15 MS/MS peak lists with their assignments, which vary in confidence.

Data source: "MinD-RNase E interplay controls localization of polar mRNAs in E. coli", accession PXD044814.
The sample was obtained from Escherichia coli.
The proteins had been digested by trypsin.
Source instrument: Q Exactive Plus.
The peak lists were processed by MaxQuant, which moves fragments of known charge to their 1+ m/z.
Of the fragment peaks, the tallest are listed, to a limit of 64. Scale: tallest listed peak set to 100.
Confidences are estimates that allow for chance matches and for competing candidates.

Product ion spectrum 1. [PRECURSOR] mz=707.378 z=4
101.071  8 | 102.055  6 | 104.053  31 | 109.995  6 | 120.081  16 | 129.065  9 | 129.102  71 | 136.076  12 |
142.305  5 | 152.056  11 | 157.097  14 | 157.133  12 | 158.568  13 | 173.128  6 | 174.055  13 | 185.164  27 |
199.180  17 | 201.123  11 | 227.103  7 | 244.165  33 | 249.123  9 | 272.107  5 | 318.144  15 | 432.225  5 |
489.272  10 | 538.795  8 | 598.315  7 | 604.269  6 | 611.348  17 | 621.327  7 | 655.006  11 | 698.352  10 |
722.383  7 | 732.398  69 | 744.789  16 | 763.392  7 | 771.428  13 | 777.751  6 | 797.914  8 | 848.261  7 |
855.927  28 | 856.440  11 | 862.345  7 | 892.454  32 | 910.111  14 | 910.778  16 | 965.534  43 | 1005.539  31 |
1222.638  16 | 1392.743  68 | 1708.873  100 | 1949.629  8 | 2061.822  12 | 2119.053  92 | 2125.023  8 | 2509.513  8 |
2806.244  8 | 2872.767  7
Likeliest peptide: VW[Dioxidation]IFKGEILGGMAAVEQPEKPAAQPK (prob. 0.40)
Neutral mass: 2825.483 Da
Fragment matches: {"y2": 244.165, "y6": 611.348, "y9": 965.534, "y11": 1222.638, "y13": 1392.743, "y14++": 732.398, "y15++": 797.914, "y17": 1708.873, "b2": 318.144, "b7": 892.454, "b8": 1005.539, "y1-H2O": 129.102, "internal PE": 227.103, "Q immonium": 101.071, "E immonium": 102.055, "M immonium": 104.053, "F immonium": 120.081}

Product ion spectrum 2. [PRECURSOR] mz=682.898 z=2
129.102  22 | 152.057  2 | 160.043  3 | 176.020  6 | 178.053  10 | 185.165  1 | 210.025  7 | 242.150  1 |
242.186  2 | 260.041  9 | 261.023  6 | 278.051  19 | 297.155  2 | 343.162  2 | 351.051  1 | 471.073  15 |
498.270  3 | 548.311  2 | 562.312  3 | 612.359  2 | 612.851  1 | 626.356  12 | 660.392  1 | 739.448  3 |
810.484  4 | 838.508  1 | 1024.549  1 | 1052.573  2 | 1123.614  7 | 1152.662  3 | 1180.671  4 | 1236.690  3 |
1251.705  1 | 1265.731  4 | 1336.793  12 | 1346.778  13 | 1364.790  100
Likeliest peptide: no confident match
Neutral mass: 1363.781 Da

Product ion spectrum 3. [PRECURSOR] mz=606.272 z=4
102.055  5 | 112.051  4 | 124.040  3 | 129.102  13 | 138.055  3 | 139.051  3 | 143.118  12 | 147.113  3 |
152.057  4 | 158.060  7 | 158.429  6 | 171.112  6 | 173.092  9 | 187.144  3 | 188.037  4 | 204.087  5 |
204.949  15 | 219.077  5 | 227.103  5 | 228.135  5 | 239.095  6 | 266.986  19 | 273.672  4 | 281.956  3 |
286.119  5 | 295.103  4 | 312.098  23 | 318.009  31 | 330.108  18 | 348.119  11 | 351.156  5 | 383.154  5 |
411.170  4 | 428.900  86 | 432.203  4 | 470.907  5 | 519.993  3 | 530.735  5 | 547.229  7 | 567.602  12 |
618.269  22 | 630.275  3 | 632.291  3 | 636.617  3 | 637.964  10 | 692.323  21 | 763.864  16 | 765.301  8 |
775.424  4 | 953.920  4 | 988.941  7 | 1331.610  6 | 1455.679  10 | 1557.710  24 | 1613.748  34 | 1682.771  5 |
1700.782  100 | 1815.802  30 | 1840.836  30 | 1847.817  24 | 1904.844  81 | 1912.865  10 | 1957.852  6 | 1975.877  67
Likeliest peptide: GVSYHEAKAETASPEVM[Oxidation]ADC[Carbamidomethyl]PR via the M+1 peak (prob. 0.70)
Neutral mass: 2421.059 Da (M+1 peak)
Fragment matches: {"y3": 432.203, "y4": 547.229, "y5": 618.269, "y6": 765.301, "y6++": 383.154, "b13": 1331.610, "b15": 1557.710, "y6-CH4SO++": 351.156, "y15-CH4SO": 1613.748, "a2": 129.102, "E immonium": 102.055}

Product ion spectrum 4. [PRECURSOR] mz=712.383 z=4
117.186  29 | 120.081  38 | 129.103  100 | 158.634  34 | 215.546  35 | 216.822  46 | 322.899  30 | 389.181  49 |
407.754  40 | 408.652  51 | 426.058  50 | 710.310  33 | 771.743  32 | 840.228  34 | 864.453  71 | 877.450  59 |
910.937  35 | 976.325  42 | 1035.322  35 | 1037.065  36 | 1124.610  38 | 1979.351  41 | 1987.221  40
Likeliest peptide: unassigned
Neutral mass: 2845.503 Da

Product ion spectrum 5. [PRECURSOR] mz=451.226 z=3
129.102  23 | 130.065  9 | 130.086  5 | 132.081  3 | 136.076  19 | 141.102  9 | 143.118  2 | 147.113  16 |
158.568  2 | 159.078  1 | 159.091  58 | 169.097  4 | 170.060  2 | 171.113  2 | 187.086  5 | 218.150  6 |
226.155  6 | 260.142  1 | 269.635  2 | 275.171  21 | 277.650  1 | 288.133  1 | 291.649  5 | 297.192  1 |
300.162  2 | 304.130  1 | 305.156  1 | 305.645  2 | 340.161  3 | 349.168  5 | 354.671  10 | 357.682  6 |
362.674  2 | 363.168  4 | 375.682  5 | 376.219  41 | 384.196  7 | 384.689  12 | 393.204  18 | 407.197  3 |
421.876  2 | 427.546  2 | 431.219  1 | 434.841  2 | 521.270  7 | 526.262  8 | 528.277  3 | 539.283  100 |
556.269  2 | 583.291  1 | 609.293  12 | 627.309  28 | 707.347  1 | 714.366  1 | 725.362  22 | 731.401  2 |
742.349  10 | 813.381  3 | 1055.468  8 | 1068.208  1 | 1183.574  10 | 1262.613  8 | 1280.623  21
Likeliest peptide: APKDNTWYTGAK (prob. 0.99)
Intensity explained: 79%; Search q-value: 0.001; Neutral mass: 1350.656 Da
Fragment matches: {"y1": 147.113, "y2": 218.150, "y3": 275.171, "y4": 376.219, "y5": 539.283, "y6": 725.362, "y10": 1183.574, "y11": 1280.623, "y11+++": 427.546, "b2": 169.097, "b3": 297.192, "b5": 526.262, "b6": 627.309, "b7": 813.381, "b7++": 407.197, "y1-H2O": 129.102, "y1-NH3": 130.086, "y5-H2O": 521.270, "y6-H2O": 707.347, "y6-NH3++": 354.671, "y10-H2O++": 583.291, "y11-H2O": 1262.613, "b6-H2O": 609.293, "b6-H2O++": 305.156, "b6-NH3++": 305.645, "a2": 141.102, "internal PK": 226.155, "internal TW": 288.133, "internal PKDNT": 556.269, "internal PKDNTW": 742.349, "Y immonium": 136.076, "W immonium": 159.091}

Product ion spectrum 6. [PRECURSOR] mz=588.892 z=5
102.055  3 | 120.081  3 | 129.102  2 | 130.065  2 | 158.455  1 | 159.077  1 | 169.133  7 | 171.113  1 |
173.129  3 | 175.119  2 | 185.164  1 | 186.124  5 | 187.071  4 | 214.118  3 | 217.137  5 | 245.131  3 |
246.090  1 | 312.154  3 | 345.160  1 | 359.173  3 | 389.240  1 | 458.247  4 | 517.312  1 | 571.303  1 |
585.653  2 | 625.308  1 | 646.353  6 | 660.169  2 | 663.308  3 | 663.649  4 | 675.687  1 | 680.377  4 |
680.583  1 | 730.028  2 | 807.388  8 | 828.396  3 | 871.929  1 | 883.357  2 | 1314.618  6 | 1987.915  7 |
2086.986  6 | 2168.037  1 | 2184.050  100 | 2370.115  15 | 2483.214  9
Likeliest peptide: IMNVLGEPVDMKGEIGEEERW[Dioxidation]AIHR (prob. 0.35)
Neutral mass: 2939.424 Da
Fragment matches: {"y1": 175.119, "y10": 1314.618, "y13++": 807.388, "y16": 1987.915, "y16+++": 663.308, "y17": 2086.986, "y18": 2184.050, "y20": 2370.115, "y21": 2483.214, "y21+++": 828.396, "b2": 245.131, "b3": 359.173, "b4": 458.247, "a2": 217.137, "internal GE-CO": 159.077, "internal LG": 171.113, "internal KG": 186.124, "internal GE": 187.071, "internal NV": 214.118, "internal MN": 246.090, "internal PVD": 312.154, "internal MNV": 345.160, "E immonium": 102.055}

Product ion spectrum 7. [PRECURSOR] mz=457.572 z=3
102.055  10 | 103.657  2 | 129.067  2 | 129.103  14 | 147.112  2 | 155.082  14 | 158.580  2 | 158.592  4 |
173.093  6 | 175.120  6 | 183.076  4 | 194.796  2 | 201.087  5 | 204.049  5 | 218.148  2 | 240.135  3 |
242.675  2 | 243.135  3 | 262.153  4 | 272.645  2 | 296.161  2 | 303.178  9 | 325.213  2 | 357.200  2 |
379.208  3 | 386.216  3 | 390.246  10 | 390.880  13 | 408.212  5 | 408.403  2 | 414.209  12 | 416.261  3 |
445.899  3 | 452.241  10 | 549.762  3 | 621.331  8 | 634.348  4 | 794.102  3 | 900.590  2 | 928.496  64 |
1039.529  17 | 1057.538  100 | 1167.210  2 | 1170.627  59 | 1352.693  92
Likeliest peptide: EALELRDGD[Dehydrated]KSR (prob. 0.80); alternatively EALELRD[Dehydrated]GDKSR (prob. 0.05)
The doubt is over which residue is modified.
Neutral mass: 1369.694 Da
Fragment matches for the leading candidate: {"y1": 175.120, "y2": 262.153, "y3": 390.246, "y5++": 272.645, "y7++": 408.212, "y8": 928.496, "y9": 1057.538, "y10": 1170.627, "y10+++": 390.880, "y11++": 621.331, "b2": 201.087, "b7++": 414.209, "y9-H2O": 1039.529, "b2-H2O": 183.076, "b3-H2O": 296.161, "a1": 102.055, "a2": 173.093, "internal LE": 243.135}

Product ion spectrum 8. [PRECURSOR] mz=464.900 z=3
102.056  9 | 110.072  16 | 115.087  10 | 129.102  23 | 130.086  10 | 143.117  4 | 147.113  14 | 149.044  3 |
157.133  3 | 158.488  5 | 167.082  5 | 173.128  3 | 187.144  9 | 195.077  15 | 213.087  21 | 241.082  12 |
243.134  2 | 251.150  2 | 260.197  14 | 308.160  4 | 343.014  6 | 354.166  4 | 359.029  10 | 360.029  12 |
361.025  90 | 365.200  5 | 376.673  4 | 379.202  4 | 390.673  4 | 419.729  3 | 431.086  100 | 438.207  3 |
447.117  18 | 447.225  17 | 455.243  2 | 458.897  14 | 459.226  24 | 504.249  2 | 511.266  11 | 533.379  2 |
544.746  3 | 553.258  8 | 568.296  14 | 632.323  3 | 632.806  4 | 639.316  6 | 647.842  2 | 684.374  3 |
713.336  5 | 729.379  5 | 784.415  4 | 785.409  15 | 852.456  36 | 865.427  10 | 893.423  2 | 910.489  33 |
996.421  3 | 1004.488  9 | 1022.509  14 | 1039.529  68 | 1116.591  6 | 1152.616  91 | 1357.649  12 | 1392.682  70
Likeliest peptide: EELE[Dehydrated]RENNHLK (prob. 0.75); alternatively EELERE[Dehydrated]NNHLK (prob. 0.05); alternatively EE[Dehydrated]LERENNHLK (prob. 0.05)
The doubt is over which residue is modified.
Neutral mass: 1391.678 Da
Fragment matches for the leading candidate: {"y1": 147.113, "y2": 260.197, "y7": 910.489, "y8++": 511.266, "y10++": 632.323, "b5": 639.316, "b8": 996.421, "y1-H2O": 129.102, "y1-NH3": 130.086, "y7-NH3++": 447.225, "y8-NH3": 1004.488, "y9-H2O": 1116.591, "b2-H2O": 241.082, "b3-H2O": 354.166, "a1": 102.056, "p-H2O+++": 458.897, "p-NH3+++": 459.226, "p": 1392.682, "H immonium": 110.072}

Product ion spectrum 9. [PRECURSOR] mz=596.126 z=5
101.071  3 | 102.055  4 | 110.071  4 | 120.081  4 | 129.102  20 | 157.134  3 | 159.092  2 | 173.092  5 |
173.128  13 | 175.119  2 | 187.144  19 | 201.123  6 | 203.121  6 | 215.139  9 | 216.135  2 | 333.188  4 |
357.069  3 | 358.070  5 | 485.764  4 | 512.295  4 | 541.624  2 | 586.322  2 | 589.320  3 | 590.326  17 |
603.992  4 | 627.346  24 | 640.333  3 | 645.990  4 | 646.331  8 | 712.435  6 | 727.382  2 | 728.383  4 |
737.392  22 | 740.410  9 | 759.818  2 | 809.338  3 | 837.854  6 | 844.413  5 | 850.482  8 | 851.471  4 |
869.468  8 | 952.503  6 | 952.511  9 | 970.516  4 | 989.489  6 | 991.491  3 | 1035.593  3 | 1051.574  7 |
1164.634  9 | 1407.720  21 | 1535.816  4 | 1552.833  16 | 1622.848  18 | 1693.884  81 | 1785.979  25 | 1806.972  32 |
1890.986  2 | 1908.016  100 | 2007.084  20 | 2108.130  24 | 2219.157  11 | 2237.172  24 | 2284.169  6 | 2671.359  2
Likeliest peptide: ATALTEAVNRQLHPKPEDESRVSASLR via the M+1 peak (prob. 0.35)
Neutral mass: 2975.594 Da (M+1 peak)
Fragment matches: {"y1": 175.119, "y13++": 737.392, "y19": 2219.157, "b2": 173.092, "y13-H2O++": 728.383, "y14-H2O": 1552.833, "b7-H2O": 640.333, "b25-NH3": 2671.359, "a3": 216.135, "Q immonium": 101.071, "E immonium": 102.055, "H immonium": 110.071}

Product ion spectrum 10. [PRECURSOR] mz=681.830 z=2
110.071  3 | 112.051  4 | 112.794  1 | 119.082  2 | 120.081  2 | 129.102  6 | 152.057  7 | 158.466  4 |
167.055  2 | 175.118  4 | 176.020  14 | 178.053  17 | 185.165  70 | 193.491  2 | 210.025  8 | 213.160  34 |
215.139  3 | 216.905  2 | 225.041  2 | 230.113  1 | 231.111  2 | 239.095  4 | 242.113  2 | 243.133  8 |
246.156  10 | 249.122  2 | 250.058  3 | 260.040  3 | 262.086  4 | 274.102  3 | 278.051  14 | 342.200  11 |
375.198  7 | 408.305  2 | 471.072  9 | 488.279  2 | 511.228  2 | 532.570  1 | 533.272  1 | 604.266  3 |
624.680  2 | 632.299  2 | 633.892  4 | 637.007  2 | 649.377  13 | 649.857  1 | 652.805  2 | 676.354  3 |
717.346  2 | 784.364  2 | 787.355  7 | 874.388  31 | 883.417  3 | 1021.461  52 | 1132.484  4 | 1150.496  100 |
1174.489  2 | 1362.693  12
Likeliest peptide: VIEFSD[Dehydrated]DSIEAR (prob. 0.35); alternatively VIEFSDD[Dehydrated]SIEAR (prob. 0.35); alternatively VIEFSDDS[Dehydrated]IEAR (prob. 0.15)
The doubt is over which residue is modified.
Neutral mass: 1361.645 Da
Fragment matches for the leading candidate: {"y1": 175.118, "y2": 246.156, "y3": 375.198, "y4": 488.279, "y7": 787.355, "y8": 874.388, "y9": 1021.461, "y9++": 511.228, "y10": 1150.496, "y11++": 632.299, "b2": 213.160, "b3": 342.200, "y10-H2O": 1132.484, "a2": 185.165, "internal IE-CO": 215.139, "internal IE": 243.133, "F immonium": 120.081}

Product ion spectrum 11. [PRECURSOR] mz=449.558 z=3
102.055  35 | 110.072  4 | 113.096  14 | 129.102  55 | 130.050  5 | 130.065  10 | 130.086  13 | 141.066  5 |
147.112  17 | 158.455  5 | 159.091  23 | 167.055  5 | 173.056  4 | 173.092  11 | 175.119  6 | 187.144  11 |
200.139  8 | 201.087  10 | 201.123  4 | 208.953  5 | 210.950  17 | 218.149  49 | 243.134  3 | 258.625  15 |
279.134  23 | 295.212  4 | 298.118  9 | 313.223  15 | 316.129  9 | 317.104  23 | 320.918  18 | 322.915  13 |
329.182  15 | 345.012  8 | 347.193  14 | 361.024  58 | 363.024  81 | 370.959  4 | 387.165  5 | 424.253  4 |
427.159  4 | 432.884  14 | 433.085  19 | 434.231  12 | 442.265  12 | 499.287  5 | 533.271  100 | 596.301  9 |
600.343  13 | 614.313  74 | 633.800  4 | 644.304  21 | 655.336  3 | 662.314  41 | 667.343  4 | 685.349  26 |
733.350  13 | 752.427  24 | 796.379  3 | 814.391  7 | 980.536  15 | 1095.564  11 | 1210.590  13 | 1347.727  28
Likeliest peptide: KALEGDAEWEAK (prob. 0.99)
Intensity explained: 57%; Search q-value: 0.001; Neutral mass: 1345.652 Da
Fragment matches: {"y1": 147.112, "y2": 218.149, "y3": 347.193, "y4": 533.271, "y5": 662.314, "y6": 733.350, "b2": 200.139, "b3": 313.223, "b4": 442.265, "b5": 499.287, "b6": 614.313, "b7": 685.349, "b8": 814.391, "y1-H2O": 129.102, "y1-NH3": 130.086, "y2-NH3": 201.123, "y3-H2O": 329.182, "y4-NH3++": 258.625, "y5-H2O": 644.304, "b3-H2O": 295.212, "b4-H2O": 424.253, "b6-H2O": 596.301, "b7-H2O": 667.343, "b8-H2O": 796.379, "internal GD": 173.056, "internal AE-CO": 173.092, "internal AE": 201.087, "internal LE": 243.134, "internal EW-H2O": 298.118, "internal EW": 316.129, "internal AEW": 387.165, "E immonium": 102.055, "W immonium": 159.091}

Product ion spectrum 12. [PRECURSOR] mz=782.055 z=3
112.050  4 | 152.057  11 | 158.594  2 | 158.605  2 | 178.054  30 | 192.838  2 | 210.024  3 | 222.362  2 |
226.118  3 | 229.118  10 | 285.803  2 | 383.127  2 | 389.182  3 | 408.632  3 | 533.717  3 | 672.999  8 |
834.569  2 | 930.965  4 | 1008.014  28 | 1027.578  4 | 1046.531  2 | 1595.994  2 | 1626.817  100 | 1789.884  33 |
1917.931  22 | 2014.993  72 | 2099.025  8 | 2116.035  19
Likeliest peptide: IDTPGAYPGVGAEERGQSEAIAR (prob. 0.90)
Intensity explained: 69%; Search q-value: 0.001; Neutral mass: 2343.143 Da
Fragment matches: {"y16": 1626.817, "y17": 1789.884, "y18++": 930.965, "y19": 1917.931, "y20": 2014.993, "y21": 2116.035, "b2": 229.118, "internal PGA": 226.118, "internal PGAY": 389.182}

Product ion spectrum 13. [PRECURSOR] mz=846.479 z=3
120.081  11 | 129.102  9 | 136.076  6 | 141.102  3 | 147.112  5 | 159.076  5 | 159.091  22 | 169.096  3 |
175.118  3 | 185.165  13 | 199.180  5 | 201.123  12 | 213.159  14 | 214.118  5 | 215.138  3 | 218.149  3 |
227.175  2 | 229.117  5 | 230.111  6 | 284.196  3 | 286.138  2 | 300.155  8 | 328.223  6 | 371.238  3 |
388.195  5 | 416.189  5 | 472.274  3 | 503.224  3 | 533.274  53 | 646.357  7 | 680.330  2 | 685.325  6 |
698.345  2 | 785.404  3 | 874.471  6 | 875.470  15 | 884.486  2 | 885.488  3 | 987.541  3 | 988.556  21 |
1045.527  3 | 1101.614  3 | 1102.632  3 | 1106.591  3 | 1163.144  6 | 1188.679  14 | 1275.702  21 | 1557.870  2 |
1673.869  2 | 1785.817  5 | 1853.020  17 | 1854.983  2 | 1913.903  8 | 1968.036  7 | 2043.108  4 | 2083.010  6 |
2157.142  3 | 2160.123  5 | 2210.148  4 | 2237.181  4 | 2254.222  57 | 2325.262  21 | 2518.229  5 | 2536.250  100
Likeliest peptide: VIAPNGSEVLVAASTVEKAIAEQLK (prob. 0.50)
Neutral mass: 2536.415 Da
Fragment matches: {"y1": 147.112, "y15": 1557.870, "y22": 2254.222, "y23": 2325.262, "y23++": 1163.144, "b2": 213.159, "b3": 284.196, "y1-H2O": 129.102, "y22-NH3": 2237.181, "a2": 185.165, "internal AAS": 230.111}

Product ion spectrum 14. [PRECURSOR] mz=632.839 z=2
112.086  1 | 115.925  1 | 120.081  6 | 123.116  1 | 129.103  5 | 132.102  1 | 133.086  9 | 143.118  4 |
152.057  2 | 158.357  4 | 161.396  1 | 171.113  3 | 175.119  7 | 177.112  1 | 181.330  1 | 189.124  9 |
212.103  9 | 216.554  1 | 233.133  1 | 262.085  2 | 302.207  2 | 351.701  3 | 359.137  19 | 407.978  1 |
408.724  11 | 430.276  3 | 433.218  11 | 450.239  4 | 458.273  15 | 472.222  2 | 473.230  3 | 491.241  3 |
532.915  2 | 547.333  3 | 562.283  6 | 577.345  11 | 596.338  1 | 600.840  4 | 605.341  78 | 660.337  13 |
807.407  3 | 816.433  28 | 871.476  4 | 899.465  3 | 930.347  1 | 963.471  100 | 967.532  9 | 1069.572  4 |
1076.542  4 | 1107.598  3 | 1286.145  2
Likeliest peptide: RSTIFPNM[Oxidation]IGL (prob. 0.99)
Intensity explained: 77%; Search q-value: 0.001; Neutral mass: 1263.663 Da
Fragment matches: {"y1": 132.102, "y2": 189.124, "y3": 302.207, "y6": 660.337, "y7": 807.407, "b4": 458.273, "b5": 605.341, "b6++": 351.701, "b7": 816.433, "b7++": 408.724, "b8": 963.471, "y2-H2O": 171.113, "y6-CH4SO": 596.338, "b8-H2O++": 473.230, "a4": 430.276, "a5": 577.345, "p-CH4SO++": 600.840, "internal PN": 212.103, "internal NM[Oxidation]": 262.085, "internal PNM[Oxidation]": 359.137, "internal PNM[Oxidation]I": 472.222, "R-NH3 immonium": 112.086, "F immonium": 120.081}

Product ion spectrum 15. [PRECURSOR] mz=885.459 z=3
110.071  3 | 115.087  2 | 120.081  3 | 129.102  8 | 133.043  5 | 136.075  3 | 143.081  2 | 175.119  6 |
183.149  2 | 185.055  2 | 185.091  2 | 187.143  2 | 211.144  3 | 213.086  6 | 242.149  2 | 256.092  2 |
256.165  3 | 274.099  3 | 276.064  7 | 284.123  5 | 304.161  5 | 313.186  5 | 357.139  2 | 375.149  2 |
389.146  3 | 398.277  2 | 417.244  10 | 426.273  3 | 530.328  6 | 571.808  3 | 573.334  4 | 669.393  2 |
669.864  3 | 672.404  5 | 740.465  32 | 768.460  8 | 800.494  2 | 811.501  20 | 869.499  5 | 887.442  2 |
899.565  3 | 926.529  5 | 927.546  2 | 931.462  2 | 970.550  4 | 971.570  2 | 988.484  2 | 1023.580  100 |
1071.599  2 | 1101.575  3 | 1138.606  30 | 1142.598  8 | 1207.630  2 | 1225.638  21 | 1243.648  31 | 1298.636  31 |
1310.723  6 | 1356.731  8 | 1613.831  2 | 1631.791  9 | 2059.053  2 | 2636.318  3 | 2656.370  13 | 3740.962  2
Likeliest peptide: AAIGLKDVTTGDTLC[Carbamidomethyl]DPDAPIILER (prob. 0.99)
Intensity explained: 82%; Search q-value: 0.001; Neutral mass: 2653.355 Da
Fragment matches: {"y1": 175.119, "y2": 304.161, "y3": 417.244, "y4": 530.328, "y6": 740.465, "y7": 811.501, "y8": 926.529, "y9": 1023.580, "y10": 1138.606, "y11": 1298.636, "b2": 143.081, "b3": 256.165, "b4": 313.186, "b5": 426.273, "b7": 669.393, "b8": 768.460, "b9": 869.499, "b10": 970.550, "b12": 1142.598, "b12++": 571.808, "b13": 1243.648, "b14": 1356.731, "b16": 1631.791, "b13-H2O": 1225.638, "b14-H2O++": 669.864, "a2": 115.087, "a5": 398.277, "internal PI-CO": 183.149, "internal DP-CO": 185.091, "internal PI": 211.144, "internal DP": 213.086, "internal AIG": 242.149, "internal C[Carbamidomethyl]D": 276.064, "internal PDA": 284.123, "internal TTGD": 375.149, "internal LC[Carbamidomethyl]D": 389.146, "C(cam) immonium": 133.043}